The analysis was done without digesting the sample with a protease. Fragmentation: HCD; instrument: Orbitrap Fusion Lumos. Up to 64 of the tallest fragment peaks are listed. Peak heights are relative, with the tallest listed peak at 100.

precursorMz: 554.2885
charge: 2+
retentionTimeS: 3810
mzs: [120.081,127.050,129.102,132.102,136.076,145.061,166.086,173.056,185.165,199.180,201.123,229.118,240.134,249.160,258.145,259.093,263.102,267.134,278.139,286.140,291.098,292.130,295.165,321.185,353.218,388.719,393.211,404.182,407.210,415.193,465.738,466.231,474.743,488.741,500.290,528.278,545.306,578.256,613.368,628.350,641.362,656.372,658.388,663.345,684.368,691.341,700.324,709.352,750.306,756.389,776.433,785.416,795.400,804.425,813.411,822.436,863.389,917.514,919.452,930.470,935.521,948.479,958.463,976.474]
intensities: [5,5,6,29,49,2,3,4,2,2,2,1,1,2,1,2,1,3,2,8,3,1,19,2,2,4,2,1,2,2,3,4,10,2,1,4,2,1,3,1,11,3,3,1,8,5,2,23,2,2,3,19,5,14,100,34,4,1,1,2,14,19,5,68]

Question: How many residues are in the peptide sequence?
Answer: Peptide length = 9 residues.

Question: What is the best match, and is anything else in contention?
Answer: GDLLREEYI
ID confidence: 0.99
Not ruled out: none

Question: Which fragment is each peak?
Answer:
813.411	b7
976.474	b8
136.076	Imm-Y
822.436	y6
132.102	y1
709.352	y5
948.479	a8
295.165	y2
785.416	a7
804.425	y6-H2O
935.521	y7
286.140	b3
684.368	b6
795.400	b7-H2O
958.463	b8-H2O
691.341	y5-H2O
173.056	b2
528.278	int. LREE
656.372	a6
415.193	int. REE
145.061	a2
201.123	int. DL-CO
488.741	b8(2+)
407.210	b7(2+)
259.093	int. EE
917.514	y7-H2O
258.145	a3
229.118	int. DL
578.256	int. REEY

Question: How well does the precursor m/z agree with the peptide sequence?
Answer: The calculated m/z equals 554.2877; accordingly, the error equals +1.5 ppm.

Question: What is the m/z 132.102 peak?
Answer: Ion: y1. m/z: 132.102. Corresponds to the last residue (I), charge 1+.

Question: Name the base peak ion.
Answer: m/z 813.411 is labelled b7, which refers to the first 7 residues (GDLLREE), charge 1+.

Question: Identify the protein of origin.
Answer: Cocaine esterase (CES2, O00748), residues 386 to 394.